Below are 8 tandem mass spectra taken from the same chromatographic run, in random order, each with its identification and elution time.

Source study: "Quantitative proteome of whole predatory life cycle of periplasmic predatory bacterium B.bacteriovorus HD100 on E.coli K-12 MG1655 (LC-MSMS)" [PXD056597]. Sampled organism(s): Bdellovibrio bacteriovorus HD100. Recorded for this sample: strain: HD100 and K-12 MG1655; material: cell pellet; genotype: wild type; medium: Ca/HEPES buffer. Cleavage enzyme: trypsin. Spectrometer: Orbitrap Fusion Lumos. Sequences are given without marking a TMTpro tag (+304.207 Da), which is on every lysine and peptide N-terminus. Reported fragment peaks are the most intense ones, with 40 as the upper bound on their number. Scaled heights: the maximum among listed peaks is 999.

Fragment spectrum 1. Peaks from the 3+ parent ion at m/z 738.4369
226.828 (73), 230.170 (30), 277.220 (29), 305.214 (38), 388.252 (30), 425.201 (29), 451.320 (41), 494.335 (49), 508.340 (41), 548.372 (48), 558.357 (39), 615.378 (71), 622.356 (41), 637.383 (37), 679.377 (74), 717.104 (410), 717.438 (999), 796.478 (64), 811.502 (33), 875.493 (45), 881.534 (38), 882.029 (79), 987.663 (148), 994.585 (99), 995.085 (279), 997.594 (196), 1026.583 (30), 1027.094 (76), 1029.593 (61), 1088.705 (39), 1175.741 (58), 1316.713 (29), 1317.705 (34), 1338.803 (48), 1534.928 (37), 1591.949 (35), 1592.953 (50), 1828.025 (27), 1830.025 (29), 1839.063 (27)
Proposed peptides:
1) M[Oxidation]GLGPVYSTPVALKR - very high, 99%
Peak identities: 305.214 = cleaved tag, 494.335 = y6++, 558.357 = b3-CH4SO+, 615.378 = b4-CH4SO+, 622.356 = b3+, 679.377 = b4+, 717.104 = p-CH4SO+++, 717.438 = p-CH4SO+++ iso1, 796.478 = y12++, 811.502 = b6-CH4SO+, 875.493 = b6+, 881.534 = y14++, 882.029 = y14++ iso1, 987.663 = y6+, 1088.705 = y7+, 1175.741 = y8+, 1338.803 = y9+, 1534.928 = y11+, 1591.949 = y12+, 1592.953 = y12+ iso1
Recorded at 66.1 min

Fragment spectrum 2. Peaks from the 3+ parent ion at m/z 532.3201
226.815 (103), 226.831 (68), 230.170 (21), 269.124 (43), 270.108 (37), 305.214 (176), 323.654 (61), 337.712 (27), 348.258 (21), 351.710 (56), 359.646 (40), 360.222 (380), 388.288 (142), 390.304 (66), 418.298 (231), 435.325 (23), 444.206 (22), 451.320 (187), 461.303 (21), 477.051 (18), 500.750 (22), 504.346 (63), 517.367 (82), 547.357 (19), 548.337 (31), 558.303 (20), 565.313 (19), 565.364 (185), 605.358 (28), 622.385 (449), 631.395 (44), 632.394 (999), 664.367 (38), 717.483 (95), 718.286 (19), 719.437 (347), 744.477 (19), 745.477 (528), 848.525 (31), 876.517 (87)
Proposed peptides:
1) LVDLMPGNK - very high, 99%
Peak identities: 269.124 = int. PGN, 305.214 = cleaved tag, 351.710 = y4-NH3++, 360.222 = y4++, 390.304 = a1+, 418.298 = b1+, 451.320 = y1+, 517.367 = b2+, 548.337 = y2-NH3+, 565.364 = y2+, 605.358 = y3-NH3+, 622.385 = y3+, 632.394 = b3+, 717.483 = a4+, 719.437 = y4+, 745.477 = b4+, 848.525 = a5+, 876.517 = b5+
Recorded at 78.0 min

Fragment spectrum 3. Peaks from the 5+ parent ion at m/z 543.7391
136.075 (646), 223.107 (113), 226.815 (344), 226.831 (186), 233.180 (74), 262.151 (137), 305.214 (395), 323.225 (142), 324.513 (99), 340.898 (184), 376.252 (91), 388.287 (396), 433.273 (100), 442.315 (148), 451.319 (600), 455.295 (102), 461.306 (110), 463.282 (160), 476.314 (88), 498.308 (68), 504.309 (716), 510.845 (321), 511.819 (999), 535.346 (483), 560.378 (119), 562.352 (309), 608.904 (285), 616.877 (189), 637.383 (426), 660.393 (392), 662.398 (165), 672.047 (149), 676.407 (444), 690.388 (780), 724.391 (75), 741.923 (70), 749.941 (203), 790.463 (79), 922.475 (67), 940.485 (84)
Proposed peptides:
1) SAVLEKDFPVHKK - very high, 99%
Peak identities: 305.214 = cleaved tag, 340.898 = y3+++, 442.315 = y2++, 451.319 = y1+, 455.295 = y6+++, 463.282 = b2+, 510.845 = y3++, 560.378 = y4++, 562.352 = b3+, 608.904 = y5++, 676.407 = b7++, 749.941 = b8++, 790.463 = int. LEKD
Probably co-isolated: AGAWYSYKGEK [z=4] - 433.273 = b2+, 504.309 = b3+, 637.383 = y3+, 690.388 = b4+, 940.485 = b6+
Recorded at 61.1 min

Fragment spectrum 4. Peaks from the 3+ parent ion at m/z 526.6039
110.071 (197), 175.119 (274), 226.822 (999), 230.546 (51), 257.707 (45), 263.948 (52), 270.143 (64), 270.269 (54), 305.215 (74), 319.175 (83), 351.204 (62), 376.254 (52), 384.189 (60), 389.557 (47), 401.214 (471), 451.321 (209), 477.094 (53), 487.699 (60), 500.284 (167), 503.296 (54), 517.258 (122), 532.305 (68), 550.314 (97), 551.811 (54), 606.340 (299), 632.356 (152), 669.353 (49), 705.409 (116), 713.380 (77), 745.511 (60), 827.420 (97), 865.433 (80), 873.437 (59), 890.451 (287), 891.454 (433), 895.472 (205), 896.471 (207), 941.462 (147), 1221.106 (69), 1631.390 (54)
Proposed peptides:
1) ASSYNNHVPER - very high, 99%
Peak identities: 110.071 = Imm-H, 175.119 = y1+, 305.215 = cleaved tag, 319.175 = y5++, 376.254 = b1+, 384.189 = y3-NH3+, 401.214 = y3+, 500.284 = y4+, 532.305 = b3-H2O+, 550.314 = b3+, 713.380 = b4+, 827.420 = b5+, 865.433 = y7+, 941.462 = b6+
Recorded at 30.2 min

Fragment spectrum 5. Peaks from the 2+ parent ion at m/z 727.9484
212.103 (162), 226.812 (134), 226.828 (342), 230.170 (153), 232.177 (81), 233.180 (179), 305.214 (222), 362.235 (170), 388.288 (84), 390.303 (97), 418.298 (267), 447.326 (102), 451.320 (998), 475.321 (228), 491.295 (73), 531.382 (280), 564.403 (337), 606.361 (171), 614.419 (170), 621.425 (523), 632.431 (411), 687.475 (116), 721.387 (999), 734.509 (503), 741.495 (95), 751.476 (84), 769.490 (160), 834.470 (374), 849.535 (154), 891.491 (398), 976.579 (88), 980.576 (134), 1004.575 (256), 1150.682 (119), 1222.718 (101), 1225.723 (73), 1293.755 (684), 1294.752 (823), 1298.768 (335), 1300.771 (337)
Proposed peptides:
1) GLMDIGIK - very high, 99%
Peak identities: 305.214 = cleaved tag, 362.235 = b1+, 447.326 = a2+, 451.320 = y1+, 475.321 = b2+, 564.403 = y2+, 606.361 = b3+, 621.425 = y3+, 721.387 = b4+, 734.509 = y4+, 834.470 = b5+, 849.535 = y5+, 891.491 = b6+, 976.579 = a7+, 980.576 = y6+, 1004.575 = b7+
Recorded at 78.6 min

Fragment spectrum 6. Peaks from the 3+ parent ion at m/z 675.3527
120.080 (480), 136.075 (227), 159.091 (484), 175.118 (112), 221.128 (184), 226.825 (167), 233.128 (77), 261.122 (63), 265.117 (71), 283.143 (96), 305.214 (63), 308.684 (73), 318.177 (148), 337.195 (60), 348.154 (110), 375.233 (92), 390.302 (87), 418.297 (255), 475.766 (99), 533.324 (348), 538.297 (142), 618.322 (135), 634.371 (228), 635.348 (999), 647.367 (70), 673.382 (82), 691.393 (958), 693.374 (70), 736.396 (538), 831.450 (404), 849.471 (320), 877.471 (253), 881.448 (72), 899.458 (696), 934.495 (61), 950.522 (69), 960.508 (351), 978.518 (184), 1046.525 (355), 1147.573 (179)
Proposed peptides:
1) IDTGWTFYTPYSIR - very high, 99%
Peak identities: 120.080 = Imm-F, 136.075 = Imm-Y, 159.091 = Imm-W, 175.118 = y1+, 233.128 = int. PY-CO, 261.122 = int. PY, 265.117 = int. YT, 305.214 = cleaved tag, 318.177 = y5++, 348.154 = int. PYS, 375.233 = y3+, 390.302 = a1+, 418.297 = b1+, 533.324 = b2+, 538.297 = y4+, 618.322 = y5-NH3+, 634.371 = b3+, 635.348 = y5+, 673.382 = b4-H2O+, 691.393 = b4+, 736.396 = y6+, 849.471 = a5+, 877.471 = b5+, 881.448 = y7-H2O+, 899.458 = y7+, 950.522 = a6+, 960.508 = b6-H2O+, 978.518 = b6+, 1046.525 = y8+, 1147.573 = y9+
Recorded at 86.3 min

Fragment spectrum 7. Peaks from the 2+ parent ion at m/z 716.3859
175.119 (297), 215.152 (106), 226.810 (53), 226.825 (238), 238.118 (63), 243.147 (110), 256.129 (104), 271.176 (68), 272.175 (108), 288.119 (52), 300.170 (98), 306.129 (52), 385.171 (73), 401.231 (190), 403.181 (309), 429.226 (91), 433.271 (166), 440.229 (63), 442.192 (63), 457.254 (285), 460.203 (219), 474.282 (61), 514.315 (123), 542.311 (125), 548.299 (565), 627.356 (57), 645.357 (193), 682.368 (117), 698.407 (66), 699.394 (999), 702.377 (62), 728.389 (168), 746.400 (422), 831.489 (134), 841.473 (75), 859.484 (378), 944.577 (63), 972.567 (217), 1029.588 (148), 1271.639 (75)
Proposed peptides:
1) QDPTILGPTGE - very high, 99%
Peak identities: 238.118 = int. GPT-H2O, 256.129 = int. GPT, 288.119 = y3-H2O+, 306.129 = y3+, 385.171 = y4-H2O+, 403.181 = y4+, 433.271 = b1+, 442.192 = y5-H2O+, 460.203 = y5+, 548.299 = b2+, 645.357 = b3+, 728.389 = b4-H2O+, 746.400 = b4+, 831.489 = a5+, 841.473 = b5-H2O+, 859.484 = b5+, 944.577 = a6+, 972.567 = b6+, 1029.588 = b7+
Recorded at 60.7 min

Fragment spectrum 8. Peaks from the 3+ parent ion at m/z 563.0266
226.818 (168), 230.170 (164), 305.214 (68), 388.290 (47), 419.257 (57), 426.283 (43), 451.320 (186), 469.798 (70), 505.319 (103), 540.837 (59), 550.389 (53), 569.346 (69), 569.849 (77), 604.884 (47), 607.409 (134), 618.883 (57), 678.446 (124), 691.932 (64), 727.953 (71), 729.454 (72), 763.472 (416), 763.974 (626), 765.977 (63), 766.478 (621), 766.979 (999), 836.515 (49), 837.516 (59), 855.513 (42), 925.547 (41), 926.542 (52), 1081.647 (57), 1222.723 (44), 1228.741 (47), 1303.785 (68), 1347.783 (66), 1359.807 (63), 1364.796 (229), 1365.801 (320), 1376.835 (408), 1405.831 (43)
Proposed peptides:
1) NKSAAGVK - very high, 99%
Peak identities: 305.214 = cleaved tag, 419.257 = b1+, 426.283 = b2++, 451.320 = y1+, 469.798 = b3++, 505.319 = b4++, 540.837 = b5++, 550.389 = y2+, 569.346 = b6++, 569.849 = b6++ iso1, 607.409 = y3+, 618.883 = b7++, 678.446 = y4+, 836.515 = y6+
Recorded at 39.7 min